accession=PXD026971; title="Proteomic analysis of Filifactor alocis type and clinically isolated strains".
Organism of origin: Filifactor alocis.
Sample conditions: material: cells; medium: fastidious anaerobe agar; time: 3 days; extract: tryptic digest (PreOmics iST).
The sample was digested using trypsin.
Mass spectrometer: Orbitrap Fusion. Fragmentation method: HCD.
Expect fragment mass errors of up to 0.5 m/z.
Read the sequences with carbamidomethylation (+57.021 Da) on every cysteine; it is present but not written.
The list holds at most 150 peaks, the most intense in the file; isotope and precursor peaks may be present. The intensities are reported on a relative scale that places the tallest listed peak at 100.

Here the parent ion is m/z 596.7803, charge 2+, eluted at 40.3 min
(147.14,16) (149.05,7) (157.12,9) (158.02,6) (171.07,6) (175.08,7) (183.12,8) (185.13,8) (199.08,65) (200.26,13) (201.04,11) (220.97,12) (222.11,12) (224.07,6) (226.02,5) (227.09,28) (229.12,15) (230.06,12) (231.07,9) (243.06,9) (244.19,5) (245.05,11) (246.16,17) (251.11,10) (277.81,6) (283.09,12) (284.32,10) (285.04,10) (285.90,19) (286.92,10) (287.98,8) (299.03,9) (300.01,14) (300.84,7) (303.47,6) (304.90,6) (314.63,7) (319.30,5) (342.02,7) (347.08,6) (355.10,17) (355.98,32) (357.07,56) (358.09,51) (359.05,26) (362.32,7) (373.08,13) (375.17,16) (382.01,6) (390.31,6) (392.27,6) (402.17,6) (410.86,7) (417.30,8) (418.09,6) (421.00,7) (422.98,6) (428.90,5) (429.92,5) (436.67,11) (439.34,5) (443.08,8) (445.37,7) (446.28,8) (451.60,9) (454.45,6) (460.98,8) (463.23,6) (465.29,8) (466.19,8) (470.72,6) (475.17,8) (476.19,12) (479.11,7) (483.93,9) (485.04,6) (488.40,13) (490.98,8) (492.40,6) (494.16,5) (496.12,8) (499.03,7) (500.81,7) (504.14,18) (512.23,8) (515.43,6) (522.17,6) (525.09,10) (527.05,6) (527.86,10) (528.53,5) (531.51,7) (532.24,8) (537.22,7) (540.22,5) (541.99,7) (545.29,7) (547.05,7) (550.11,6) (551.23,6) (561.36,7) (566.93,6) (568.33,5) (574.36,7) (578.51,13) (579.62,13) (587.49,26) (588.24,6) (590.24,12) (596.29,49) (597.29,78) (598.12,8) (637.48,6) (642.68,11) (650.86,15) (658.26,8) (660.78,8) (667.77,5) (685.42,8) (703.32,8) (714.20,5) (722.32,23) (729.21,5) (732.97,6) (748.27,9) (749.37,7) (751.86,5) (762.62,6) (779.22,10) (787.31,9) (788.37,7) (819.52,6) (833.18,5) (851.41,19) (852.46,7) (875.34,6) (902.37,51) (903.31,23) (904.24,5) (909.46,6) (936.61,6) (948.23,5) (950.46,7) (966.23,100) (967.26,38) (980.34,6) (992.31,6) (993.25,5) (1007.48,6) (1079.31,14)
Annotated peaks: y1 +R at 175.08 | y2 +A at 246.16 | y3 +E at 375.17 | y4 +E at 504.14 | y6 +AM[Oxidation] at 722.32 | y7 +E at 851.41 | y8 +D at 966.23 | y9 +I at 1079.31 | b2 +II at 227.09 | y1-H2O at 157.12 | y2-NH3 at 229.12 | y3-H2O at 357.07 | a2 at 199.08 | a4 at 443.08 | y7 13C at 852.46 | y8 13C at 967.26
Peptide call: IIDEAM[Oxidation]EEAR (confident, 99%)
Chemical formula: C48H81N13O20S; Calculated monoisotopic mass: 1191.5442 Da; Error: +1.6 ppm; Intensity explained: 25%; Cleavages seen: 8 of 9; Taxon: Filifactor alocis; Observed mass: 1191.546 Da; Order not fixed by the main ion series: A5-M6